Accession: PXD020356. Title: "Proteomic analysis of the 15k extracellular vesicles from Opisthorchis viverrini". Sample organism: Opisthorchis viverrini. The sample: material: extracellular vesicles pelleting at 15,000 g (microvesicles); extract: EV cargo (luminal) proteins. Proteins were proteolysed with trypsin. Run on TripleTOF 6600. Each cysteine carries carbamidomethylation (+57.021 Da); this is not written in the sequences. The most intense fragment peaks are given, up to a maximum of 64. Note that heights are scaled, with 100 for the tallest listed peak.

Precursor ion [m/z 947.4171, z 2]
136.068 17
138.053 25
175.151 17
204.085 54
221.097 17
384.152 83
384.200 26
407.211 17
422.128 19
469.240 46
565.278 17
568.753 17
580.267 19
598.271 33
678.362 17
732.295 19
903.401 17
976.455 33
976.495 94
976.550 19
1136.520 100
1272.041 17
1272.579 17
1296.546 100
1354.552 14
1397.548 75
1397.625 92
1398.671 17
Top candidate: YGYITCCPSNLGTTMR (0.90)
Monoisotopic mass: 1892.8219 Da; Error: -1.2 ppm; Share of listed intensity explained: 49%; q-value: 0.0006; Neutral mass: 1892.820 Da; Order taken from the database: Y1-Y3, I4-T5, P8-N10, G12-T13, T14-R16
Peak assignments: 1136.520 y10 | 1296.546 y11 | 976.495 y9 | 384.152 b3 | 469.240 int(PSNLG) | 580.267 b5-H2O | 407.211 y3 | 568.753 y10²⁺ | 565.278 y5 | 678.362 y6